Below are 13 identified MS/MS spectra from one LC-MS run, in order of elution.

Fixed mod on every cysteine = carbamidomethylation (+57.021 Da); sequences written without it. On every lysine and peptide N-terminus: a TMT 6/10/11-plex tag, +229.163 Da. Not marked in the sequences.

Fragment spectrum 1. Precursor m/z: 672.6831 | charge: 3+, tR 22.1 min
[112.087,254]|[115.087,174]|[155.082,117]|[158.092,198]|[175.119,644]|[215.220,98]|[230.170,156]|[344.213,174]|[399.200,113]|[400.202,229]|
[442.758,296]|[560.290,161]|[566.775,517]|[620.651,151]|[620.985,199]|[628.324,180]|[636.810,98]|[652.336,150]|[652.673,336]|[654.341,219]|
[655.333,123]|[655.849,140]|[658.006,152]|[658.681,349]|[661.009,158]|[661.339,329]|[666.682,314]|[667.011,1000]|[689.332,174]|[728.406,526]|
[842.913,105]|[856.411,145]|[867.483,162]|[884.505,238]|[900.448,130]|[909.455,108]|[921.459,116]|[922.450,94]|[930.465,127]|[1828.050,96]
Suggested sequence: NSEEARTDRPSQQLR, probability 90%
Fragment matches: {"R-NH3 immonium": 112.09, "y1-NH3": 158.09, "y1": 175.12, "cleaved tag": 230.17, "b1": 344.21, "y7²⁺": 442.76, "b3": 560.29, "b8²⁺": 566.78, "y11-NH3²⁺": 655.85, "a4": 661.34, "p-H2O³⁺": 666.68, "p-NH3³⁺": 667.01, "b4": 689.33, "y6": 728.41, "b13-NH3²⁺": 856.41, "y7-NH3": 867.48, "y7": 884.51}

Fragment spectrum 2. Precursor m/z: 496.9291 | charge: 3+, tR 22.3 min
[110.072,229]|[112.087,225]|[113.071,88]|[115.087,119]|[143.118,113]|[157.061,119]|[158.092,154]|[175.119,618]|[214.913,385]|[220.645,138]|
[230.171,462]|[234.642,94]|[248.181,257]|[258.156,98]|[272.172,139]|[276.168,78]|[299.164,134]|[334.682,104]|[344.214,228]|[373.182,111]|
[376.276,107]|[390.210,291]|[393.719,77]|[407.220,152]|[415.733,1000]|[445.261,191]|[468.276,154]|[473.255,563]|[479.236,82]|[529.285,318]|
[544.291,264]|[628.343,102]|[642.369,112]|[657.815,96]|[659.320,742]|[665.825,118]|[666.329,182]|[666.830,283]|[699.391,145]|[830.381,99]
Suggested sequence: NEADNGLRNTR, probability 99%
Fragment matches: {"R-NH3 immonium": 112.09, "y1-NH3": 158.09, "y1": 175.12, "cleaved tag": 230.17, "y2-H2O": 258.16, "y2": 276.17, "b1": 344.21, "y3-NH3": 373.18, "y3": 390.21, "y7-NH3²⁺": 407.22, "y7²⁺": 415.73, "a2": 445.26, "b2": 473.26, "y4-NH3": 529.29, "b3": 544.29, "y5-NH3": 642.37, "b4": 659.32, "y6-NH3": 699.39, "b6": 830.38}

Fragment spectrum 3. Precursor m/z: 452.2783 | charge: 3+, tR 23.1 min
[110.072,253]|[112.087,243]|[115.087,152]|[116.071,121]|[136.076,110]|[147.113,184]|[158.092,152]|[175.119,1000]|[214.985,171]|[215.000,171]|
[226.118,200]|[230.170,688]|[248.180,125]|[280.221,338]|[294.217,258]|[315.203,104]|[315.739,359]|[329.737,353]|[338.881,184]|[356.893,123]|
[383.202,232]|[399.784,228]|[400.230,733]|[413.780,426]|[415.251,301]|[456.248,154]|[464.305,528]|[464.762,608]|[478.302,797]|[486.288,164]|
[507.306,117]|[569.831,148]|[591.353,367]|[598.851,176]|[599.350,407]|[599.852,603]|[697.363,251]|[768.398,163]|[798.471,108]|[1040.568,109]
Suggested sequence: KAPAEPQR, probability 99%
Fragment matches: {"R-NH3 immonium": 112.09, "y1-NH3": 158.09, "y1": 175.12, "cleaved tag": 230.17, "b1²⁺": 294.22, "b2²⁺": 329.74, "y3-NH3": 383.20, "y3": 400.23, "b4²⁺": 413.78, "b5²⁺": 478.30, "y6": 697.36, "y7": 768.40}

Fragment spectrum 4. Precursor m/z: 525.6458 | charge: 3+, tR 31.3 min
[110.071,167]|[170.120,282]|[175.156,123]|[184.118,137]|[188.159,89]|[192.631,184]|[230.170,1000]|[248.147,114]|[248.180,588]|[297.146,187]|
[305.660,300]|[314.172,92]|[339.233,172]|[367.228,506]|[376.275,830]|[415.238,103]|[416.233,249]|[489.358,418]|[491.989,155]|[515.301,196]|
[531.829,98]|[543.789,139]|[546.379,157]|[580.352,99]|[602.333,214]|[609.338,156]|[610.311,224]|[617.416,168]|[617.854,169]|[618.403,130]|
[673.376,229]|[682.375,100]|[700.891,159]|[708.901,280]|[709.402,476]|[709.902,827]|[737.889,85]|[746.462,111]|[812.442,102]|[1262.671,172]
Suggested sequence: GEVSARQELK, probability 99%
Fragment matches: {"cleaved tag": 230.17, "y1": 376.28, "b6²⁺": 415.24, "b2": 416.23, "y2": 489.36, "b3": 515.30, "b8²⁺": 543.79, "y8²⁺": 580.35, "b4": 602.33, "y3": 618.40, "b5": 673.38, "y4": 746.46, "b6-NH3": 812.44}

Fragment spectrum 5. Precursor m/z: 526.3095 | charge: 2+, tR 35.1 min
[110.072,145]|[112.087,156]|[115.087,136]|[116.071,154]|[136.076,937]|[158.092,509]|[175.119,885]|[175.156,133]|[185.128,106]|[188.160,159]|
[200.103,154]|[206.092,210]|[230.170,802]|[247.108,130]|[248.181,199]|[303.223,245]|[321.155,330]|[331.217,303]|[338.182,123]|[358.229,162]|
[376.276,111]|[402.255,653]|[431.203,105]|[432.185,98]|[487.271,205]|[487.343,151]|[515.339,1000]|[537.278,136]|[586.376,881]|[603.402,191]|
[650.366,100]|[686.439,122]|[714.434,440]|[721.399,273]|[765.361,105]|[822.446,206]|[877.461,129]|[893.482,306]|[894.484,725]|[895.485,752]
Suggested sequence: TALAQYR, probability 99%
Fragment matches: {"R-NH3 immonium": 112.09, "Y immonium": 136.08, "y1-NH3": 158.09, "y1": 175.12, "AL internal": 185.13, "AQ internal": 200.10, "cleaved tag": 230.17, "a1": 303.22, "y2-NH3": 321.16, "b1": 331.22, "y2": 338.18, "b2": 402.26, "a3": 487.34, "b3": 515.34, "y4": 537.28, "b4": 586.38, "y5": 650.37, "a5": 686.44, "b5": 714.43, "y6": 721.40}

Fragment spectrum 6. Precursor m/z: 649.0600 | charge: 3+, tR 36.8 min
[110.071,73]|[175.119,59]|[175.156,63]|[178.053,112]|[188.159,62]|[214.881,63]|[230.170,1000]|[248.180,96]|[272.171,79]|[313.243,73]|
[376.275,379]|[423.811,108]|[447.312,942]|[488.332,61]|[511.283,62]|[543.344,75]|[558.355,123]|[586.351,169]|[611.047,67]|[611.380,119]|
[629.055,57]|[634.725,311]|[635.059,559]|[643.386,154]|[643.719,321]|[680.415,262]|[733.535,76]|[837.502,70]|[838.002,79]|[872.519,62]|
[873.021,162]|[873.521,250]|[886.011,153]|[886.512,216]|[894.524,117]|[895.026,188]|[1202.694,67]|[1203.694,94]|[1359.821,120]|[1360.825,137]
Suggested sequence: NLEDGINNLKK, probability 90%
Fragment matches: {"cleaved tag": 230.17, "y1": 376.28, "y3²⁺": 423.81, "a3": 558.36, "b3": 586.35, "p-NH3³⁺": 643.39, "p-NH3³⁺ 13C": 643.72, "y8²⁺": 680.42, "y2": 733.54, "y8": 1359.82, "y8 13C": 1360.83}

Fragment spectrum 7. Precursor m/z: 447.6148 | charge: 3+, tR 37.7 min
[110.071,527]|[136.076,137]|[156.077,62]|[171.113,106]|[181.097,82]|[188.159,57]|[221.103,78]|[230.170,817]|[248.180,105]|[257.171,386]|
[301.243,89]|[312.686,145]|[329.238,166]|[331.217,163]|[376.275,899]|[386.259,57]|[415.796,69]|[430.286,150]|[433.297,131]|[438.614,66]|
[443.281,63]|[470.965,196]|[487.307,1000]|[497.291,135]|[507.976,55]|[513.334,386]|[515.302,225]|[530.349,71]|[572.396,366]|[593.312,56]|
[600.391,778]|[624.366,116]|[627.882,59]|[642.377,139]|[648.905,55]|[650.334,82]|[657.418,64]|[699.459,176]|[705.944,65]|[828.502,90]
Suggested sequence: VTGIVEHK, probability 99%
Fragment matches: {"H immonium": 110.07, "GI internal": 171.11, "cleaved tag": 230.17, "y2²⁺": 257.17, "a1": 301.24, "y3-H2O²⁺": 312.69, "b1": 329.24, "y1": 376.28, "b2": 430.29, "b3": 487.31, "y2": 513.33, "a4": 572.40, "b4": 600.39, "y3-H2O": 624.37, "y3": 642.38, "b5": 699.46, "b6": 828.50}

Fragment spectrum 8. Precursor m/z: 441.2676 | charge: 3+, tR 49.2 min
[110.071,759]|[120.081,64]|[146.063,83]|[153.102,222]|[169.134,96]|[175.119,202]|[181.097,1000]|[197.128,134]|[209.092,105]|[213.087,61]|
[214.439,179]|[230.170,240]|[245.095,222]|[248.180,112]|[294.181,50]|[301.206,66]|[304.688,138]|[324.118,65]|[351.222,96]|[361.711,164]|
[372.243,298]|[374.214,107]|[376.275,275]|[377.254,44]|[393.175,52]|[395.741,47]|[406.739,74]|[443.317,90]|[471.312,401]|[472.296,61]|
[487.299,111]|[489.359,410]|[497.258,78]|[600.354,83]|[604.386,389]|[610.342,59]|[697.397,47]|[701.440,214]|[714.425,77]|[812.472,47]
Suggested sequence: AAVHNLLAQR, probability 99%
Fragment matches: {"H immonium": 110.07, "y1": 175.12, "cleaved tag": 230.17, "b1": 301.21, "b4²⁺": 304.69, "b5²⁺": 361.71, "b2": 372.24, "y3": 374.21, "a3": 443.32, "b3": 471.31, "y4": 487.30, "y6-NH3": 697.40, "y6": 714.43}

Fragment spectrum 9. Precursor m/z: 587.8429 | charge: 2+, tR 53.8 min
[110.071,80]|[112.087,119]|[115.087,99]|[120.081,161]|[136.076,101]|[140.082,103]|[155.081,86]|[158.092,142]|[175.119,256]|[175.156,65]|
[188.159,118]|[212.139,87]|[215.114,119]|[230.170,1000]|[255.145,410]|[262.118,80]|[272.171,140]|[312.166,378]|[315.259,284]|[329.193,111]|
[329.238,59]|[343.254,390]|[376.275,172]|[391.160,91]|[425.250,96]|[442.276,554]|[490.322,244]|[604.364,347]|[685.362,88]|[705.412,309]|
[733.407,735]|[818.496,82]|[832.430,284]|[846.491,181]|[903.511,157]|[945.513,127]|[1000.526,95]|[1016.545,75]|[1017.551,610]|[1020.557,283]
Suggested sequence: LFNELGPR, probability 99%
Fragment matches: {"R-NH3 immonium": 112.09, "F immonium": 120.08, "GP internal": 155.08, "y1-NH3": 158.09, "y1": 175.12, "cleaved tag": 230.17, "y2-NH3": 255.15, "FN internal": 262.12, "y2": 272.17, "y3-NH3": 312.17, "a1": 315.26, "y3": 329.19, "b1": 343.25, "FNE internal": 391.16, "y4-NH3": 425.25, "y4": 442.28, "b2": 490.32, "b3": 604.36, "y6": 685.36, "a4": 705.41, "b4": 733.41, "a5": 818.50, "y7": 832.43, "b5": 846.49, "b6": 903.51}

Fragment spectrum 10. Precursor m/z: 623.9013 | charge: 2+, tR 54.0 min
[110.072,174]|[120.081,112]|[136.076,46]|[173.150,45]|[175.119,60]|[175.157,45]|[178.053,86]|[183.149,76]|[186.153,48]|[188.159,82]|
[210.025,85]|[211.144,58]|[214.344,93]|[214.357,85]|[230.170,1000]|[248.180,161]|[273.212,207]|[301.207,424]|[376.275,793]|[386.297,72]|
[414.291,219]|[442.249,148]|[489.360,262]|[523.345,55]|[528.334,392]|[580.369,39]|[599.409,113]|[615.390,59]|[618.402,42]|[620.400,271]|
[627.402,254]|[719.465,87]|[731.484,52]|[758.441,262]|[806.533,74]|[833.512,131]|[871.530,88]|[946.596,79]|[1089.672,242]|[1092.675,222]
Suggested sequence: ALNVMLK, probability 99%
Fragment matches: {"cleaved tag": 230.17, "a1": 273.21, "b1": 301.21, "y1": 376.28, "a2": 386.30, "b2": 414.29, "y2": 489.36, "b3": 528.33, "a4": 599.41, "p-NH3²⁺": 615.39, "y3": 620.40, "b4": 627.40, "y4": 719.47, "b5": 758.44, "y5": 833.51, "b6": 871.53, "y6": 946.60}

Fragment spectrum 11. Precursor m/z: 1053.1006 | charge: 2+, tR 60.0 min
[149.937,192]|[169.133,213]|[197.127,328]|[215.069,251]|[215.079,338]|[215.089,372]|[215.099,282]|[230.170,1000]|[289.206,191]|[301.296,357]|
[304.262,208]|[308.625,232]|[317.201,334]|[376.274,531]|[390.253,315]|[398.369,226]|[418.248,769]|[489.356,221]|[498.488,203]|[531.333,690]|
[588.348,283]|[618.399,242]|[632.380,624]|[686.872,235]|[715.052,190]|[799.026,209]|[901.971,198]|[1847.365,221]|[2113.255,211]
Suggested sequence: STLTPVVISNMDEIK, probability 99%
Fragment matches: {"PV-CO internal": 169.13, "PV internal": 197.13, "cleaved tag": 230.17, "a1": 289.21, "b1": 317.20, "y1": 376.27, "a2": 390.25, "b2": 418.25, "y2": 489.36, "b3": 531.33, "y3": 618.40, "b4": 632.38}

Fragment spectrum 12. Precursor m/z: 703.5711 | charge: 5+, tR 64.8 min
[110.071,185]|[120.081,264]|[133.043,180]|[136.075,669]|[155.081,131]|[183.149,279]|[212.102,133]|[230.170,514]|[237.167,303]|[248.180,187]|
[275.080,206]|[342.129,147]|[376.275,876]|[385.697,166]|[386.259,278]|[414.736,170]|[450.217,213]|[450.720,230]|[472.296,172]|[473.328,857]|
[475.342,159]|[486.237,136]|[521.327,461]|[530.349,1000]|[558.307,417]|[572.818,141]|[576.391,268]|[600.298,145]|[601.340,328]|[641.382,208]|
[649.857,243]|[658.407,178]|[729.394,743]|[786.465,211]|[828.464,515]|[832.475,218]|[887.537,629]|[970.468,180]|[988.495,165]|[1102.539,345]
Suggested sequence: ELEQVCNPIISGLYQGAGGPGPGGFGAQGPK, probability 90%
Fragment matches: {"F immonium": 120.08, "C(cam) immonium": 133.04, "Y immonium": 136.08, "GP internal": 155.08, "NP internal": 212.10, "cleaved tag": 230.17, "y2²⁺": 237.17, "CN internal": 275.08, "y1": 376.28, "b2": 472.30, "y2": 473.33, "y3": 530.35, "y10²⁺": 572.82, "b3": 601.34, "y4-NH3": 641.38, "y12²⁺": 649.86, "y4": 658.41, "b4": 729.39, "y6": 786.47, "b5": 828.46, "b6": 988.50, "b7": 1102.54}

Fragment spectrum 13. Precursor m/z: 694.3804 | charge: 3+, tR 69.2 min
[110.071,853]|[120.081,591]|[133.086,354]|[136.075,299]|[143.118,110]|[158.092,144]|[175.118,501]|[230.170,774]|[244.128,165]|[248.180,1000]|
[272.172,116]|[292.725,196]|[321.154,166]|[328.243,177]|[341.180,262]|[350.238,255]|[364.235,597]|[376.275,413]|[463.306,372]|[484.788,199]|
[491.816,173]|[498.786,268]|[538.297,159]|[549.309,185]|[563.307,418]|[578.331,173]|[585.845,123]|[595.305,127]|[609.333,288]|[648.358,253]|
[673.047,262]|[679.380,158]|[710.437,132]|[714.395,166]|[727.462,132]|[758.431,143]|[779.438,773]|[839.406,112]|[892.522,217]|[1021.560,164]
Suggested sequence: RLIDM[Oxidation]GEEIGLATVYR, probability 90%
Fragment matches: {"Y immonium": 136.08, "y1-NH3": 158.09, "y1": 175.12, "cleaved tag": 230.17, "y2-NH3": 321.15, "b4²⁺": 364.24, "y4": 538.30, "b8²⁺": 595.31, "y5": 609.33, "p-CH4SO³⁺": 673.05, "b4-NH3": 710.44, "b4": 727.46, "y7": 779.44, "y8": 892.52, "y9": 1021.56}

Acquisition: The digestion used trypsin.